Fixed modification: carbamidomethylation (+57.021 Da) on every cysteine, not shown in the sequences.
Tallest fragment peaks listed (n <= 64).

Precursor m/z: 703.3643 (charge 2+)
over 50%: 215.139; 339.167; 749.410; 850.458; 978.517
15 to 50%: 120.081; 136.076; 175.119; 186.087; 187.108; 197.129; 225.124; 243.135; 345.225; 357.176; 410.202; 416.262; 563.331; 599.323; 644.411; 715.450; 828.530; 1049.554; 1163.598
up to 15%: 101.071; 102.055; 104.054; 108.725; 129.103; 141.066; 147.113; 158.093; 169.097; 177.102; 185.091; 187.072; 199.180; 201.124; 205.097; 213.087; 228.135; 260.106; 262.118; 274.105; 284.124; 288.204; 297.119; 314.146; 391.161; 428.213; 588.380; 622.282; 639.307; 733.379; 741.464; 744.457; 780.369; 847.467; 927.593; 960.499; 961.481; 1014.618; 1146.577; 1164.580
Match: ELNAQTWFAGLR [0.99]
Formula: C64H96N18O18
Mass error: -0.7 ppm
Share of listed intensity explained: 69%
Protein: Phosphoadenosine 5'-phosphosulfate reductase (cysH, Q8X7U3)
Location: 146-157
Residues the ladder does not order: E1-L2
Fragment annotation:
| m/z | ion |
|---|---|
| 101.071 | imm. Q |
| 102.055 | a1 |
| 120.081 | imm. F |
| 158.093 | y1-NH3 |
| 175.119 | y1 |
| 186.087 | int NA |
| 215.139 | a2 |
| 225.124 | b2-H2O |
| 228.135 | int LN |
| 243.135 | b2 |
| 288.204 | y2 |
| 314.146 | int NAQ |
| 339.167 | b3-H2O |
| 345.225 | y3 |
| 357.176 | b3 |
| 410.202 | b4-H2O |
| 416.262 | y4 |
| 428.213 | b4 |
| 563.331 | y5 |
| 639.307 | b6-H2O |
| 749.410 | y6 |
| 850.458 | y7 |
| 960.499 | y8-H2O |
| 978.517 | y8 |
| 1049.554 | y9 |
| 1146.577 | y10-NH3 |
| 1163.598 | y10 |

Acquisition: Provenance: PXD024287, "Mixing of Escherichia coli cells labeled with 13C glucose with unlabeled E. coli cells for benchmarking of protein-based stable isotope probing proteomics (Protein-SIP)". This one is from Escherichia coli. Sample conditions: strain: K-12; material: cell pellet; medium: M9 minimal medium with glucose. Proteolytic enzyme: trypsin. The instrument in this experiment was Q Exactive Plus; ions were fragmented by HCD.